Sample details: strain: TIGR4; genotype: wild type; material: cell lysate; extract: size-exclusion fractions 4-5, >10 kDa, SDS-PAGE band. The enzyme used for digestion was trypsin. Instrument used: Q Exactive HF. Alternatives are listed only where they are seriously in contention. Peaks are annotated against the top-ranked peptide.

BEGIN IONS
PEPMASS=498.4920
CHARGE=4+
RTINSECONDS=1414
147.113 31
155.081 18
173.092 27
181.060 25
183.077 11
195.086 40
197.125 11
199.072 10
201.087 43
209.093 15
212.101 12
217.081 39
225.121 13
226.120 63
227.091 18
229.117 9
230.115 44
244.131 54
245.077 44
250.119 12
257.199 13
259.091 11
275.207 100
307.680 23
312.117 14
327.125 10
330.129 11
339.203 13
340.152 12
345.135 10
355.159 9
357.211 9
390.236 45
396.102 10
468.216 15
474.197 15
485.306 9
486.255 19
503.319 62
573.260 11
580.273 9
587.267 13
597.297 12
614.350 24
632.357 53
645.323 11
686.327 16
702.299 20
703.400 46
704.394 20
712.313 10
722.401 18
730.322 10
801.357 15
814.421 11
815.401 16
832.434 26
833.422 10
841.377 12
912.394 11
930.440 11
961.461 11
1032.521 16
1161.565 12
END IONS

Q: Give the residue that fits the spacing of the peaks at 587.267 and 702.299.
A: Observed difference: 115.032. Matching residue: aspartate (D). Residue mass: 115.027.

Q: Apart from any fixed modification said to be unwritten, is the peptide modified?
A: Nope.

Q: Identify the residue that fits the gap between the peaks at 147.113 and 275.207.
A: Spacing 128.094 -> lysine (K), residue mass 128.095.

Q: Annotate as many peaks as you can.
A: 147.113 is y_1 | 275.207 is y_2 | 390.236 is y_3 | 503.319 is y_4 | 632.357 is y_5 | 703.400 is y_6 | 832.434 is y_7 | 1032.521 is y_9 | 1161.565 is y_10 | 645.323 is y_11^2 | 230.115 is b_2 | 345.135 is b_3 | 587.267 is b_5 | 702.299 is b_6 | 801.357 is b_14^2 | 257.199 is y_2-H2O | 485.306 is y_4-H2O | 614.350 is y_5-H2O | 307.680 is y_5-H2O^2 | 814.421 is y_7-H2O | 815.401 is y_7-NH3 | 212.101 is b_2-H2O | 327.125 is b_3-H2O | 173.092 is internal EA-CO | 183.077 is internal EA-H2O | 201.087 is internal EA | 217.081 is internal DE-CO | 229.117 is internal LD | 244.131 is internal DK | 245.077 is internal DE | 259.091 is internal EE | 312.117 is internal EAE-H2O | 330.129 is internal EAE | 357.211 is internal LDK | 486.255 is internal ELDK

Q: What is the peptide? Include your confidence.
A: TQDELDKEAEEAELDKK
Confidence: firm

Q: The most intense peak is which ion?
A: The peak at m/z 275.207 comes from y_2, that is, the last 2 residues (KK), charge 1+.

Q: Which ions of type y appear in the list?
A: y1, y2, y3, y4, y5, y6, y7, y9, y10 and y11.

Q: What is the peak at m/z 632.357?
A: The peak at m/z 632.357 is y_5: the last 5 residues (ELDKK), charge 1+.

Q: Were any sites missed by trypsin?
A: Cleavage did not occur after K7 and K16; the total is 2.